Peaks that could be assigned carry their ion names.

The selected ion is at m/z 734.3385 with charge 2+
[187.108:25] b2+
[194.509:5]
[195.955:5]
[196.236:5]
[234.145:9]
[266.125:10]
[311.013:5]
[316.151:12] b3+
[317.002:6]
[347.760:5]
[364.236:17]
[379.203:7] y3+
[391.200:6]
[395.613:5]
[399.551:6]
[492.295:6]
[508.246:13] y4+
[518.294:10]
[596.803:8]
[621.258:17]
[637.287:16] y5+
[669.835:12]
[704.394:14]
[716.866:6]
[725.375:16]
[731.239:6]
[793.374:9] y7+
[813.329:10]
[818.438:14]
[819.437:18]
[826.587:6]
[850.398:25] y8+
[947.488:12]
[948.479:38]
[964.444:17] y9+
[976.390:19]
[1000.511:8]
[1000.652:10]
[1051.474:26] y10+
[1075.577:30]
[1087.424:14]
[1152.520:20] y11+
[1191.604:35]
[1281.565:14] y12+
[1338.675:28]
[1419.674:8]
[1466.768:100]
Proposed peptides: {"SVETSNGGVEETMK": "99%"}
Molecular formula: C58H98N16O26S
Error: +4.5 ppm
Matched intensity: 26%
Bond coverage: 9 of 13
Precursor neutral mass: 1466.662 Da

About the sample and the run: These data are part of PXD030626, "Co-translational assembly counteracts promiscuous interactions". Sample species: Saccharomyces cerevisiae. The study asks whether structural motifs in yeast nucleoporins drive co-translational assembly of nuclear pore subcomplexes. Quantitative mass spectrometry of StrepII-tagged Nsp1 pull-downs compared complex composition between Nup57 wild-type and Nup57 mutant strains (alpha-beta domain deletion and CCS1 chimeras with Nup82). Recorded for this sample: material: affinity pull-down eluate. For digestion, trypsin was used. Which instrument? Orbitrap Fusion Lumos. Fragment peaks have been charge-reduced to 1+ wherever their charge could be determined.